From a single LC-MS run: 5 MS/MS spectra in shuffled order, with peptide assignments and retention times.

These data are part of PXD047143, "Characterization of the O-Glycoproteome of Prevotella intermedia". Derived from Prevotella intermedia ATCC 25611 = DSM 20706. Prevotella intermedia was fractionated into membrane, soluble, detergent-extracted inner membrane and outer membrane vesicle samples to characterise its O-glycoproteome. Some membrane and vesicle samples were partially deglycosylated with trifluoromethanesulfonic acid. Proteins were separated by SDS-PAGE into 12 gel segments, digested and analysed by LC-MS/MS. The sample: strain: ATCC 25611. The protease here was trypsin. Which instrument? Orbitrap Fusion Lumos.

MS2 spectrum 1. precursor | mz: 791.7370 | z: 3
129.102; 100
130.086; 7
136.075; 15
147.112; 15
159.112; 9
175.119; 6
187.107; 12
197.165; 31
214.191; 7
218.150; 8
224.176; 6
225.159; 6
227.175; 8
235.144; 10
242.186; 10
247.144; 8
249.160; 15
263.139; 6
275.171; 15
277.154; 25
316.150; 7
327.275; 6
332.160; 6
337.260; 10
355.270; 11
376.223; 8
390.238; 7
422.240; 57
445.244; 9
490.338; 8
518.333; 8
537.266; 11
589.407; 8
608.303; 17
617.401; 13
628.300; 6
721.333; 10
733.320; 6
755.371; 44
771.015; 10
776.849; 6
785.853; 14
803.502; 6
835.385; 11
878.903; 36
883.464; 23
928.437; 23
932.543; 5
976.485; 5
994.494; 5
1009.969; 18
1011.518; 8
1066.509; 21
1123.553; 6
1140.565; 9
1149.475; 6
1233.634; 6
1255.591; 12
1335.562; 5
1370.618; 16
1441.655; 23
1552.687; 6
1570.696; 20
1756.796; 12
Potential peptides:
* KILYVSVEADDEQKFADFGAK, probability 99%
Assignments:
129.102; 100 y1-H2O
130.086; 7 y1-NH3
136.075; 15 Imm-Y
147.112; 15 y1
159.112; 9 internal VS-CO
175.119; 6 n/a
187.107; 12 internal VS
197.165; 31 n/a
214.191; 7 a2
218.150; 8 y2
224.176; 6 b2-H2O
225.159; 6 b2-NH3
227.175; 8 internal IL
235.144; 10 internal YV-CO
242.186; 10 b2
247.144; 8 n/a
249.160; 15 internal LY-CO
263.139; 6 internal YV
275.171; 15 y3
277.154; 25 internal LY
316.150; 7 internal SVE
327.275; 6 a3
332.160; 6 n/a
337.260; 10 b3-H2O
355.270; 11 b3
376.223; 8 internal LYV
390.238; 7 internal ILY
422.240; 57 y4
445.244; 9 n/a
490.338; 8 a4
518.333; 8 b4
537.266; 11 y5
589.407; 8 a5
608.303; 17 y6
617.401; 13 b5
628.300; 6 y11^2
721.333; 10 y13^2
733.320; 6 n/a
755.371; 44 y7
771.015; 10 n/a
776.849; 6 y14-H2O^2
785.853; 14 y14^2
803.502; 6 b7
835.385; 11 y15^2
878.903; 36 y16^2
883.464; 23 y8
928.437; 23 y17^2
932.543; 5 b8
976.485; 5 b17^2
994.494; 5 y9-NH3
1009.969; 18 y18^2
1011.518; 8 y9
1066.509; 21 y19^2
1123.553; 6 n/a
1140.565; 9 y10
1149.475; 6 n/a
1233.634; 6 b11
1255.591; 12 y11
1335.562; 5 n/a
1370.618; 16 y12
1441.655; 23 y13
1552.687; 6 y14-H2O
1570.696; 20 y14
1756.796; 12 y16
Recorded at 39.7 min

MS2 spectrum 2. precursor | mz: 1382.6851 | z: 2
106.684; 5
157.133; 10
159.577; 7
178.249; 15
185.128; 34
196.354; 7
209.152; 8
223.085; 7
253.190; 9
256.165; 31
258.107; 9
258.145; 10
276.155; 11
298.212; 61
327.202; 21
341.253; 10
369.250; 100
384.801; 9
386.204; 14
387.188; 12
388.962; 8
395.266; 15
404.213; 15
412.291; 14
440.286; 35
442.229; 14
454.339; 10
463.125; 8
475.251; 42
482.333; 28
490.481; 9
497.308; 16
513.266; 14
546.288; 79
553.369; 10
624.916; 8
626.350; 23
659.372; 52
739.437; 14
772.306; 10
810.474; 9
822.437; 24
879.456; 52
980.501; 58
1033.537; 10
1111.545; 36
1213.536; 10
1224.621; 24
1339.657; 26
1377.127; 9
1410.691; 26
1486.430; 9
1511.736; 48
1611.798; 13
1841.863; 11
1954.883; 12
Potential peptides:
* ALIALAGEANDDVTADLMTGYIAAQEK, probability 99%
Assignments:
106.684; 5 n/a
157.133; 10 a2
159.577; 7 n/a
178.249; 15 n/a
185.128; 34 b2
196.354; 7 n/a
209.152; 8 n/a
223.085; 7 n/a
253.190; 9 n/a
256.165; 31 internal ALA
258.107; 9 internal QE
258.145; 10 y2-H2O
276.155; 11 y2
298.212; 61 b3
327.202; 21 n/a
341.253; 10 a4
369.250; 100 b4
384.801; 9 n/a
386.204; 14 y3-H2O
387.188; 12 y3-NH3
388.962; 8 n/a
395.266; 15 n/a
404.213; 15 y3
412.291; 14 n/a
440.286; 35 n/a
442.229; 14 n/a
454.339; 10 a5
463.125; 8 n/a
475.251; 42 y4
482.333; 28 b5
490.481; 9 n/a
497.308; 16 n/a
513.266; 14 n/a
546.288; 79 y5
553.369; 10 b6
624.916; 8 n/a
626.350; 23 n/a
659.372; 52 y6
739.437; 14 b8
772.306; 10 n/a
810.474; 9 b9
822.437; 24 y7
879.456; 52 y8
980.501; 58 y9
1033.537; 10 n/a
1111.545; 36 y10
1213.536; 10 n/a
1224.621; 24 y11
1339.657; 26 y12
1377.127; 9 n/a
1410.691; 26 y13
1486.430; 9 n/a
1511.736; 48 y14
1611.798; 13 n/a
1841.863; 11 n/a
1954.883; 12 n/a
Recorded at 57.3 min

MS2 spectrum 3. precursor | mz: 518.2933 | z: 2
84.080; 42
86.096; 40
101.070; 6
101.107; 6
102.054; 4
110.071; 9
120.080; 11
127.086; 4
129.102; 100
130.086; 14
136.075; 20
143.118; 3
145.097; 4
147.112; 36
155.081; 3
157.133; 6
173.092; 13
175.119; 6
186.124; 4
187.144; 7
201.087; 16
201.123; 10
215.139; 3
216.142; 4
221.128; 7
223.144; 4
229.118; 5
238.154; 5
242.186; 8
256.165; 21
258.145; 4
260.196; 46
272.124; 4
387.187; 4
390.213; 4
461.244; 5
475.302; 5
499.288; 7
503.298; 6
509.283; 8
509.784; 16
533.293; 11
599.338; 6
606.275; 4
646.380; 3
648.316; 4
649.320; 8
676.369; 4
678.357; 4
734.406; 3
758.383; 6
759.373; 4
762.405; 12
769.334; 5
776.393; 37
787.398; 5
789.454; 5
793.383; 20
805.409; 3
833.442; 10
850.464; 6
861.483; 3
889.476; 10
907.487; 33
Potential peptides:
* KGGFIGTDLK, probability 99%
Assignments:
84.080; 42 Imm-K-NH3
86.096; 40 Imm-L/I
101.070; 6 n/a
101.107; 6 a1
102.054; 4 n/a
110.071; 9 n/a
120.080; 11 Imm-F
127.086; 4 n/a
129.102; 100 y1-H2O
130.086; 14 y1-NH3
136.075; 20 n/a
143.118; 3 n/a
145.097; 4 n/a
147.112; 36 y1
155.081; 3 n/a
157.133; 6 n/a
173.092; 13 n/a
175.119; 6 n/a
186.124; 4 b2
187.144; 7 n/a
201.087; 16 n/a
201.123; 10 internal DL-CO
215.139; 3 n/a
216.142; 4 n/a
221.128; 7 n/a
223.144; 4 n/a
229.118; 5 internal DL
238.154; 5 n/a
242.186; 8 y2-H2O
256.165; 21 n/a
258.145; 4 y5-H2O^2
260.196; 46 y2
272.124; 4 n/a
387.187; 4 internal IGTD
390.213; 4 b4
461.244; 5 n/a
475.302; 5 a5
499.288; 7 n/a
503.298; 6 b5
509.283; 8 n/a
509.784; 16 parent-NH3^2
533.293; 11 y5
599.338; 6 n/a
606.275; 4 n/a
646.380; 3 y6
648.316; 4 n/a
649.320; 8 n/a
676.369; 4 n/a
678.357; 4 n/a
734.406; 3 n/a
758.383; 6 b8-H2O
759.373; 4 b8-NH3
762.405; 12 n/a
769.334; 5 n/a
776.393; 37 b8
787.398; 5 n/a
789.454; 5 n/a
793.383; 20 n/a
805.409; 3 n/a
833.442; 10 y8-NH3
850.464; 6 y8
861.483; 3 a9
889.476; 10 b9
907.487; 33 y9
Recorded at 27.6 min

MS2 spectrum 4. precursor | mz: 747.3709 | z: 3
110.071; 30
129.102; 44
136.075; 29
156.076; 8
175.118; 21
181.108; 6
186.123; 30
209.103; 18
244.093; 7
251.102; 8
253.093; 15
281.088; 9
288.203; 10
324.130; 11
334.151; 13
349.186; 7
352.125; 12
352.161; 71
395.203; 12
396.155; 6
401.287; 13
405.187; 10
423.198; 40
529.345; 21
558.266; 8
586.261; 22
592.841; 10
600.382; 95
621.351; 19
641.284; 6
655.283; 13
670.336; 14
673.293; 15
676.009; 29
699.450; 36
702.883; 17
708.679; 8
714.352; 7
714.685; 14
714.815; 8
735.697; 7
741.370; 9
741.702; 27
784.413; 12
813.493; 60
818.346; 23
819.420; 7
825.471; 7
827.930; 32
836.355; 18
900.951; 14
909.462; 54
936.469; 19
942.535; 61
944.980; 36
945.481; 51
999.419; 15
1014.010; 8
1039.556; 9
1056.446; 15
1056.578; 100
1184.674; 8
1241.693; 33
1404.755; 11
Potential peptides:
* VDHAYSYYGKNENVAQLLR, probability 99%
Assignments:
110.071; 30 Imm-H
129.102; 44 n/a
136.075; 29 Imm-Y
156.076; 8 n/a
175.118; 21 y1
181.108; 6 internal HA-CO
186.123; 30 internal GK
209.103; 18 internal HA
244.093; 7 internal NE
251.102; 8 internal YS
253.093; 15 internal DH
281.088; 9 n/a
288.203; 10 y2
324.130; 11 internal DHA
334.151; 13 b3-H2O
349.186; 7 internal YGK
352.125; 12 n/a
352.161; 71 b3
395.203; 12 a4
396.155; 6 n/a
401.287; 13 y3
405.187; 10 b4-H2O
423.198; 40 b4
529.345; 21 y4
558.266; 8 a5
586.261; 22 b5
592.841; 10 y10^2
600.382; 95 y5
621.351; 19 y11^2
641.284; 6 b11-NH3^2
655.283; 13 b6-H2O
670.336; 14 n/a
673.293; 15 b6
676.009; 29 y17^3
699.450; 36 y6
702.883; 17 y12^2
708.679; 8 n/a
714.352; 7 y18^3
714.685; 14 y18^3+i
714.815; 8 n/a
735.697; 7 n/a
741.370; 9 parent-H2O^3
741.702; 27 parent-NH3^3
784.413; 12 y13^2
813.493; 60 y7
818.346; 23 b7-H2O
819.420; 7 y14-NH3^2
825.471; 7 n/a
827.930; 32 y14^2
836.355; 18 b7
900.951; 14 y15-NH3^2
909.462; 54 y15^2
936.469; 19 y16-NH3^2
942.535; 61 y8
944.980; 36 y16^2
945.481; 51 y16^2+i
999.419; 15 b8
1014.010; 8 n/a
1039.556; 9 y9-NH3
1056.446; 15 b9
1056.578; 100 y9
1184.674; 8 y10
1241.693; 33 y11
1404.755; 11 y12
Recorded at 34.7 min

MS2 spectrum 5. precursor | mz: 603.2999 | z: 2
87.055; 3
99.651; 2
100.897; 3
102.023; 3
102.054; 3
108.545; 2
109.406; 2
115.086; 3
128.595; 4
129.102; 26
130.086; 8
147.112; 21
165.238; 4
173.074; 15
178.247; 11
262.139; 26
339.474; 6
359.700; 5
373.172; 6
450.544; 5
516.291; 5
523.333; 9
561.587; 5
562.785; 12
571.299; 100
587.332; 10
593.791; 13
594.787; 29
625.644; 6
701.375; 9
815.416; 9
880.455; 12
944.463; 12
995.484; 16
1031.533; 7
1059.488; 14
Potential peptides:
* RVM(ox)LANNEDK, probability 99%
Assignments:
87.055; 3 Imm-N
99.651; 2 n/a
100.897; 3 n/a
102.023; 3 n/a
102.054; 3 Imm-E
108.545; 2 n/a
109.406; 2 n/a
115.086; 3 n/a
128.595; 4 n/a
129.102; 26 y1-H2O
130.086; 8 y1-NH3
147.112; 21 y1
165.238; 4 n/a
173.074; 15 n/a
178.247; 11 n/a
262.139; 26 y2
339.474; 6 n/a
359.700; 5 n/a
373.172; 6 y3-H2O
450.544; 5 n/a
516.291; 5 b4
523.333; 9 b5-CH4SO
561.587; 5 n/a
562.785; 12 n/a
571.299; 100 parent-CH4SO^2
587.332; 10 b5
593.791; 13 n/a
594.787; 29 parent-NH3^2
625.644; 6 n/a
701.375; 9 b6
815.416; 9 b7
880.455; 12 b8-CH4SO
944.463; 12 b8
995.484; 16 b9-CH4SO
1031.533; 7 n/a
1059.488; 14 b9
Recorded at 19.3 min